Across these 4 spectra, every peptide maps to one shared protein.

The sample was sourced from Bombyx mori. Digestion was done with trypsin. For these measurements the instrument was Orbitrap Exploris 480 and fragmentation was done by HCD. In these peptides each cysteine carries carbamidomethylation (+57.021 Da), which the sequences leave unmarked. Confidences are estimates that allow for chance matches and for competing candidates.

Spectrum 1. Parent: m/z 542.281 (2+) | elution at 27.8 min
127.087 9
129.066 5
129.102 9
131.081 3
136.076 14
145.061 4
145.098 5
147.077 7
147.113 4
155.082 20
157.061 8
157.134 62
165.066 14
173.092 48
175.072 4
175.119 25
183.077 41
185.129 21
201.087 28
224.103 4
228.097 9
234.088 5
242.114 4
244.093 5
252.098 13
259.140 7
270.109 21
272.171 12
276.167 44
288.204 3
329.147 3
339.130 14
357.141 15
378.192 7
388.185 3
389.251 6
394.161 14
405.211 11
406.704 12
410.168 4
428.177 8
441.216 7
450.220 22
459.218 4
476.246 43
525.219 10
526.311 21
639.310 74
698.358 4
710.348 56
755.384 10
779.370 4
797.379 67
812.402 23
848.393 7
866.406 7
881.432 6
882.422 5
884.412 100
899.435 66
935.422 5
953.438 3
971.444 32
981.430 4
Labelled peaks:
175.12 y1 +R
288.20 y2 +L
389.25 y3 +T
526.31 y4 +H
698.36 y6 +GD
755.38 y7 +G
378.19 y7(2+)
812.40 y8 +G
406.70 y8(2+)
899.44 y9 +S
450.22 y9(2+)
185.13 b2 +AL
441.22 y9-H2O(2+)
157.13 a2
Sequence: ALSGGGDHTLR
Chance of being right: 99%

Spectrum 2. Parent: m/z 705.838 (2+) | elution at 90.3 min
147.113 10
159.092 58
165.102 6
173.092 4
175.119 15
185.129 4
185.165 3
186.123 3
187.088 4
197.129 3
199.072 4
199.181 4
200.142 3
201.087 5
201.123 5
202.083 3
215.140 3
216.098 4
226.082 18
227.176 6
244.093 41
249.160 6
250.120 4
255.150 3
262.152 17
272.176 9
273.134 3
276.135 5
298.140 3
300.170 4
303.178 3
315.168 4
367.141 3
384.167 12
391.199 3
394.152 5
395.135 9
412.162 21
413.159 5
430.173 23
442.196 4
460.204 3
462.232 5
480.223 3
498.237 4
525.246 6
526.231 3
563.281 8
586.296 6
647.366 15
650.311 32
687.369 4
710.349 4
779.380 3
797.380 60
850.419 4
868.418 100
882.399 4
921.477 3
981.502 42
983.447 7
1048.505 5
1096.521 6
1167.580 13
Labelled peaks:
175.12 y1 +R
262.15 y2 +S
462.23 y4 +AE
563.28 y5 +T
650.31 y6 +S
797.38 y7 +F
868.42 y8 +A
981.50 y9 +L
1167.58 y10 +W
244.09 b2 +EN
430.17 b3 +W
226.08 b2-H2O
412.16 b3-H2O
525.25 b4-H2O
526.23 b4-NH3
216.10 a2
173.09 int TA
185.13 int LA
201.09 int AE
272.18 int WL-CO
300.17 int WL
159.09 Imm-W
Sequence: ENWLAFSTAESR
Chance of being right: 99%

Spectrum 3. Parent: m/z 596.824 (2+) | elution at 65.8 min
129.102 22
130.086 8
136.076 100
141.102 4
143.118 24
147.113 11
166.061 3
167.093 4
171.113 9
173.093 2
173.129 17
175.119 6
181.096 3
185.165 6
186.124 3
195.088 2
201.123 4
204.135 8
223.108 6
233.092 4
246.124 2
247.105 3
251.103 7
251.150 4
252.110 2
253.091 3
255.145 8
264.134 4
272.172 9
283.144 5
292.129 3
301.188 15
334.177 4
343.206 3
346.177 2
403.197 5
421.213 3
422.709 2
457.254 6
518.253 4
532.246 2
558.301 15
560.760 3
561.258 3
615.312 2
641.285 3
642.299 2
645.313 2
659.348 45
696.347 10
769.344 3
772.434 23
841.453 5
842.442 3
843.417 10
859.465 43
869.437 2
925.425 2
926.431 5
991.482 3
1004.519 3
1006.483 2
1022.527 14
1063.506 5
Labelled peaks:
175.12 y1 +R
272.17 y2 +P
343.21 y3 +A
457.25 y4 +N
558.30 y5 +T
659.35 y6 +T
772.43 y7 +L
859.47 y8 +S
1022.53 y9 +Y
171.11 b2 +GL
334.18 b3 +Y
421.21 b4 +S
255.15 y2-NH3
841.45 y8-H2O
842.44 y8-NH3
1004.52 y9-H2O
403.20 b4-H2O
143.12 a2
173.13 int SL-CO
201.12 int SL
223.11 int YS-CO
233.09 int YS-H2O
251.10 int YS
136.08 Imm-Y
Sequence: GLYSLTTNAPR
Chance of being right: 90%

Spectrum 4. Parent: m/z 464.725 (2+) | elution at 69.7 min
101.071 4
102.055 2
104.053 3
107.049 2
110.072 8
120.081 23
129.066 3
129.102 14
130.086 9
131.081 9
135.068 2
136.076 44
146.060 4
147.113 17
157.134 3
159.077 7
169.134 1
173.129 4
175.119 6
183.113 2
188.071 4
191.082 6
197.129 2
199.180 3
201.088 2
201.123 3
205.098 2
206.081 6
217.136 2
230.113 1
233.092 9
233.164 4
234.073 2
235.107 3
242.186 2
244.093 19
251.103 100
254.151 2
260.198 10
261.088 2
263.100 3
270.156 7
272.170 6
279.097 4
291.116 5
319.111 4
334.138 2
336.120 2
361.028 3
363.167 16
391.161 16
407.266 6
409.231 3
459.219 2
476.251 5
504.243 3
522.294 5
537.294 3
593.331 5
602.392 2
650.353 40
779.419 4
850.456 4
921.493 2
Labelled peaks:
147.11 y1 +K
260.20 y2 +I
407.27 y3 +F
522.29 y4 +D
593.33 y5 +A
650.35 y6 +G
279.10 b2 +DY
336.12 b3 +G
129.10 y1-H2O
130.09 y1-NH3
242.19 y2-H2O
261.09 b2-H2O
251.10 a2
101.07 int GA-CO
129.07 int GA
244.09 int GAD
334.14 int ADF
391.16 int GADF
120.08 Imm-F
136.08 Imm-Y
Sequence: DYGADFIK
Chance of being right: 99%
Probable second peptide in the scan: SAILSAAELQHPR, 3+, precursor 464.92. Ions: b2 159.08, y1 175.12, y2 272.17, y3 409.23, y4 537.29, y6 779.42, y7 850.46, y8 921.49

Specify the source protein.
Gem-associated protein 5 (A0A8R2DLY2).

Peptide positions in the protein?
GLYSLTTNAPR (466-476), ENWLAFSTAESR (582-593), ALSGGGDHTLR (821-831), DYGADFIK (958-965).

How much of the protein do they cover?
The protein has 1226 residues and they cover 42 of them (3%).